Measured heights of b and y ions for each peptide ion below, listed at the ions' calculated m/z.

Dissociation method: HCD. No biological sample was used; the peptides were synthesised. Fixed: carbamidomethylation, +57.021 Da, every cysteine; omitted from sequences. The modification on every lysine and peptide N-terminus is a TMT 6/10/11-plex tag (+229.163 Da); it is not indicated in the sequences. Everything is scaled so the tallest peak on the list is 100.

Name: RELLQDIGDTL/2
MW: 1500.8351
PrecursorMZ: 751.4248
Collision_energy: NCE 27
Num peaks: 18
233.150 5 y2
386.271 1 b1
435.274 2 b5 2+
492.787 55 b6 2+
515.314 2 b2
518.282 5 y5
549.329 12 b7 2+
577.840 4 b8 2+
628.398 1 b3
633.309 1 y6
635.354 100 b9 2+
685.878 26 b10 2+
741.482 2 b4
761.368 1 y7
869.541 1 b5
984.568 4 b6
1097.652 2 b7
1269.700 2 b9

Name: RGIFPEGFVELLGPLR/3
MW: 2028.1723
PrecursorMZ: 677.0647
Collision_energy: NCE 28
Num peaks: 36
175.119 21 y1
193.639 1 b1 2+
222.150 1 b2 2+
278.184 2 y5 2+
278.692 3 b3 2+
334.726 2 y6 2+
352.226 24 b4 2+
385.256 19 y3
399.248 2 y7 2+
400.753 11 b5 2+
442.277 100 y4
448.782 5 y8 2+
465.274 69 b6 2+
493.785 18 b7 2+
555.361 52 y5
556.377 15 b3
567.319 70 b8 2+
616.853 87 b9 2+
663.874 12 y12 2+
668.445 28 y6
681.374 88 b10 2+
703.445 10 b4
737.409 3 y13 2+
737.916 60 b11 2+
794.458 34 b12 2+
797.488 35 y7
822.461 1 y15 2+
822.969 16 b13 2+
896.556 13 y8
928.038 7 b15 2+
929.541 4 b6
1043.625 2 y9
1100.646 11 y10
1133.630 4 b8
1229.689 1 y11
1326.742 2 y12

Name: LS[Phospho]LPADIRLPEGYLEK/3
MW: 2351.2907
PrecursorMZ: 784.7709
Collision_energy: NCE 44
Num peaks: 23
253.163 30 y2 2+
343.254 41 b1
376.276 47 y1
505.318 24 y2
510.253 4 b2
532.795 8 y7 2+
588.323 3 b8 2+
589.337 2 y8 2+
618.402 14 y3
623.337 1 b3
667.388 4 y9 2+
723.930 100 y10 2+
781.466 7 y4
791.427 1 b5
838.487 20 y5
865.488 8 y13 2+
906.453 7 b6
922.030 2 y14 2+
967.530 5 y6
1064.583 23 y7
1177.667 5 y8
1288.723 4 b9
1446.852 1 y10

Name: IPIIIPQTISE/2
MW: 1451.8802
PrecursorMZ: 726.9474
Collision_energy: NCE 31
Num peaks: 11
148.060 2 y1
235.092 12 y2
343.254 17 b1
348.177 2 y3
449.224 1 y4
553.391 7 b3
666.475 30 b4
674.336 15 y6
779.559 100 b5
1004.671 3 b7
1105.718 3 b8

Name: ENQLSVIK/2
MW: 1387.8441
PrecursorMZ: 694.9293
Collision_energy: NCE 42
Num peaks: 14
359.213 70 b1
376.276 100 y1
473.256 46 b2
489.360 48 y2
588.428 16 y3
601.314 61 b3
675.460 32 y4
714.398 31 b4
788.544 12 y5
801.430 46 b5
900.499 16 b6
916.603 3 y6
1013.583 7 b7
1030.646 3 y7

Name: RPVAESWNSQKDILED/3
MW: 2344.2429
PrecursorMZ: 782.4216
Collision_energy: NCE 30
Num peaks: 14
263.087 17 y2
386.271 17 b1
391.740 50 b5 2+
528.295 33 b7 2+
585.317 83 b8 2+
628.833 33 b9 2+
692.862 33 b10 2+
869.504 17 b6
871.491 33 b11 2+
929.005 100 b12 2+
961.540 33 y6
985.547 50 b13 2+
1042.089 33 b14 2+
1176.631 17 y8